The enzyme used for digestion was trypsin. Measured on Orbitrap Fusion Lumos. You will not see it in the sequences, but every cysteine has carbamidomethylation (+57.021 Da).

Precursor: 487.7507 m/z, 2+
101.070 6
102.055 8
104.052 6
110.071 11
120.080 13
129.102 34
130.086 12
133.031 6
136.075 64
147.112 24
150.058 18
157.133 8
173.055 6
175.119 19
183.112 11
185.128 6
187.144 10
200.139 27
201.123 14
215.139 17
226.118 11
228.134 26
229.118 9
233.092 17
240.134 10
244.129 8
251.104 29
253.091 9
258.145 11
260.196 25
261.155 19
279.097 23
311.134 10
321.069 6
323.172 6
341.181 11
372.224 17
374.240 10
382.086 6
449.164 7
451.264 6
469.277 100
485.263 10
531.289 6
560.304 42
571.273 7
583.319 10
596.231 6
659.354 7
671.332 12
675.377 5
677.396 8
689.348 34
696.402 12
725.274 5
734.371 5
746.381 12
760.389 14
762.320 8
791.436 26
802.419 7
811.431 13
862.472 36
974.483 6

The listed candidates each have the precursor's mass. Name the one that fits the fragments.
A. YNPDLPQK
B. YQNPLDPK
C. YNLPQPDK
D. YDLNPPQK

Select D (YDLNPPQK). b and y ion matches: 3 for A, 2 for B, 3 for C and 7 for D.

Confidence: 99%
Explained peaks: 101.070 -> Q immonium | 129.102 -> y1-18 | 130.086 -> y1-17 | 136.075 -> Y immonium | 147.112 -> y1 | 251.104 -> a2 | 258.145 -> y2-17 | 279.097 -> b2 | 323.172 -> int. PPQ | 372.224 -> y3 | 451.264 -> y4-18 | 469.277 -> y4 | 583.319 -> y5 | 696.402 -> y6 | 811.431 -> y7